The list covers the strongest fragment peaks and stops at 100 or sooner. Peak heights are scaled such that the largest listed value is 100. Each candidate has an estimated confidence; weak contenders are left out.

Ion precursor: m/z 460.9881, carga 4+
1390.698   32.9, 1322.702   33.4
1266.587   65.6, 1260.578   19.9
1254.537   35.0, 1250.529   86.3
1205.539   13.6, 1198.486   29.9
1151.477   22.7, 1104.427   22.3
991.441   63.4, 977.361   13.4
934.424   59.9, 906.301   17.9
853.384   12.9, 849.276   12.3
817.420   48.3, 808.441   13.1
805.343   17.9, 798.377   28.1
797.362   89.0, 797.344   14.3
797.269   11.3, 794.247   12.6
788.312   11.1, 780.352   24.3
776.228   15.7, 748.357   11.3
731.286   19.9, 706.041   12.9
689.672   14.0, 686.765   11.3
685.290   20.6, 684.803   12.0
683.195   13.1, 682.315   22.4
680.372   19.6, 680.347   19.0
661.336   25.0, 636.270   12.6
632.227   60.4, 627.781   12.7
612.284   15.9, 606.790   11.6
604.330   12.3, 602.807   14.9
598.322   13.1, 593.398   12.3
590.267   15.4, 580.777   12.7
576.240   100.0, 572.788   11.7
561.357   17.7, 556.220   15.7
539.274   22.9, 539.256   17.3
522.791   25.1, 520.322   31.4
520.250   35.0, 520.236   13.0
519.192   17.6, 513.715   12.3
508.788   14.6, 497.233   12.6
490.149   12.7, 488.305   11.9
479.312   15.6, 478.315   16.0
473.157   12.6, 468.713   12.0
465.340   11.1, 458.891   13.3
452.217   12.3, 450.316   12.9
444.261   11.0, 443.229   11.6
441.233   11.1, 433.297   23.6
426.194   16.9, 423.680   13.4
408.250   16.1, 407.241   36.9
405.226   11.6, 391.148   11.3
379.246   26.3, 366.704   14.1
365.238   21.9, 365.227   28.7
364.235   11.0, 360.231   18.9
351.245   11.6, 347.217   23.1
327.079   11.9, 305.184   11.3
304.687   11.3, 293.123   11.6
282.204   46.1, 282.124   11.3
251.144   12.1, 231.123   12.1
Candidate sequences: {"VKHIIVC[Carbamidomethyl]GHYNC[Carbamidomethyl]GGVK": "99%"}
PTMs: carbamidomethylation on C7 and carbamidomethylation on C12
Elemental formula: C80H129N25O21S2
Theoretical neutral mass: 1839.9236 Da
Mass error: -0.2 ppm
Matched intensity: 33%
Bonds covered: 11 of 15
Source protein: Carbonic anhydrase (D1631_01990, A0A3M7LFR2)
Protein positions: 91-106
Species: Chryseobacterium nematophagum
Precursor neutral mass: 1839.923 Da
Residues whose order the peaks leave open: V1-H3, V15-K16
Annotation:
ion	m/z
y(10)^2	576.240
y(7)	797.362
y(11)	1250.529
y(9)	991.441
y(8)	934.424
y(5)	520.250
b(3)	365.227
b(14)^2	798.377
int. KHI	379.246
b(9)^2	522.791
b(11)^2	661.336
b(3)-H2O	347.217
y(10)	1151.477
y(12)^2	682.315
y(4)	360.231
b(4)	478.315
a(4)	450.316
b(10)^2	604.330
b(11)^3	441.233
int. HII	364.235

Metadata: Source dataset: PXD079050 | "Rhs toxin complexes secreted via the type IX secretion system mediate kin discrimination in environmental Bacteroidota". Sample source (organism): Chryseobacterium nematophagum. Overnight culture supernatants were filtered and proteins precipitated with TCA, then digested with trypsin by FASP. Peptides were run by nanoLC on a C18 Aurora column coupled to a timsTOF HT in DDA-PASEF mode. Conditions of this sample: material: culture supernatant (secreted proteins); time: overnight culture; extract: TCA precipitation. Peptides were produced with trypsin as the protease. Mass spectrometer: timsTOF HT.